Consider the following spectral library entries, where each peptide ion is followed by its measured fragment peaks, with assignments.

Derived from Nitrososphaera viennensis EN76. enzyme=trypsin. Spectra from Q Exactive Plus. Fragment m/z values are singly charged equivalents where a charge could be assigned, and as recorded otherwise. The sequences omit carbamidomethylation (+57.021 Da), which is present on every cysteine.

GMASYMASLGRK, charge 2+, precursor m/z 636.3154
- 88.8446   14
- 91.4532   11
- 108.5417   12
- 110.0713   24
- 110.3256   13
- 111.3388   13
- 113.0711   39
- 121.0821   13
- 129.1017   29 "y1-H2O"
- 136.0755   15 "Y immonium"
- 159.0770   14 "int AS"
- 161.0742   71 "a2"
- 187.1438   15
- 189.0688   100 "b2"
- 223.8141   15
- 224.2222   11
- 243.1077   29
- 259.7319   13
- 260.1063   21 "b3"
- 328.2722   13
- 360.2340   13 "y3"
- 402.6569   18
- 423.6064   13
- 502.5372   13
- 560.3519   23 "y5"
- 631.3876   97 "y6"
- 640.1855   14
- 762.4227   81 "y7"
- 797.2316   15
- 828.4501   20
- 844.1396   13
- 925.4909   41 "y8"
- 933.7565   16
- 1083.5470   37 "y10"
- 1276.4081   14
Estimated probability: 99%

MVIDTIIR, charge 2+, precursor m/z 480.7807
- 70.0658   3
- 72.0815   11 "V immonium"
- 84.0449   1
- 84.0814   1
- 86.0970   31 "L/I immonium"
- 104.0533   32 "M immonium"
- 129.1022   4
- 136.0757   3
- 158.1000   28
- 175.1188   11 "y1"
- 185.1655   4
- 201.1232   1 "int ID-CO"
- 203.1212   100 "a2"
- 229.1184   1 "int ID"
- 231.1162   27 "b2"
- 271.1758   4 "y2-NH3"
- 288.2029   3 "y2"
- 312.1545   1 "int IDT-H2O"
- 330.1654   4 "int IDT"
- 401.2859   2 "y3"
- 443.2478   1 "int IDTI"
- 502.3343   30 "y4"
- 599.3454   2 "y5-H2O"
- 617.3604   28 "y5"
- 712.4368   1 "y6-H2O"
- 730.4450   62 "y6"
- 829.5156   8 "y7"
- 830.5034   1
Estimated probability: 99%

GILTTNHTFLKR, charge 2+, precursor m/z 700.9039
- 104.0533   17
- 110.0713   3 "H immonium"
- 113.5004   3
- 129.1022   50
- 130.1078   3
- 143.1179   80 "a2"
- 147.1125   9
- 171.1125   35 "b2"
- 175.1188   58 "y1"
- 206.6673   4
- 239.1741   4
- 260.1393   5
- 284.1953   18 "b3"
- 385.2427   8 "b4"
- 416.2988   4 "y3"
- 448.2600   4
- 508.7827   4 "y8++"
- 559.3060   24 "y9++"
- 563.3618   6 "y4"
- 606.8417   5 "y10-H2O++"
- 615.8461   18 "y10++"
- 664.4138   37 "y5"
- 691.9054   4 "prec-H2O++"
- 692.3868   8 "prec-NH3++"
- 737.3935   5 "b7"
- 801.4706   28 "y6"
- 854.4019   9
- 898.4865   4 "y7-NH3"
- 915.5109   24 "y7"
- 983.4557   14
- 1016.5649   32 "y8"
- 1029.9153   4
- 1117.6169   57 "y9"
- 1230.6819   30 "y10"
- 1400.8044   100 "prec"
Estimated probability: 99%